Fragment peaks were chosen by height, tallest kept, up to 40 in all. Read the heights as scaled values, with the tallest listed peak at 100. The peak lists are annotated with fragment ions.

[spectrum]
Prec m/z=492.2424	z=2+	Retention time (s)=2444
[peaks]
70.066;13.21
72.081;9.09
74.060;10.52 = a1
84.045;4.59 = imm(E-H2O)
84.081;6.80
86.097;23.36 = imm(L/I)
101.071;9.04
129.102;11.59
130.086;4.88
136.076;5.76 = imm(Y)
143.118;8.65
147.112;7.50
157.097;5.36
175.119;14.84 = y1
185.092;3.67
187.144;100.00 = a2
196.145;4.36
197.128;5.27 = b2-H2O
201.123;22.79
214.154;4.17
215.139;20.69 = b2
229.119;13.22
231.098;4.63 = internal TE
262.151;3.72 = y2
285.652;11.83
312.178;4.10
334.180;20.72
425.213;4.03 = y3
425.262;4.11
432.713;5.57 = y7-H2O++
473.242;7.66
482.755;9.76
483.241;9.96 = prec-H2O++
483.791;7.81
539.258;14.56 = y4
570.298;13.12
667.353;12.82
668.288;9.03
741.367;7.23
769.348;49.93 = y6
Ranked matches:
- TLTENYSR (prob. 0.99)
Chemical formula: C41H66N12O16
Monoisotopic mass: 982.4720 Da
Explained intensity: 54%
Species: Arabidopsis thaliana
Neutral mass: 982.470 Da

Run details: The sample was taken from Arabidopsis thaliana. Flower buds lysed in Tris/NaCl/Triton buffer; anti-GFP (or anti-HA control) magnetic microbead IP on MACS columns; on-bead elution, trypsin digestion; nanoLC-MS/MS on EASY-nLC 1000 with Q Exactive Plus. Digestion protease: trypsin.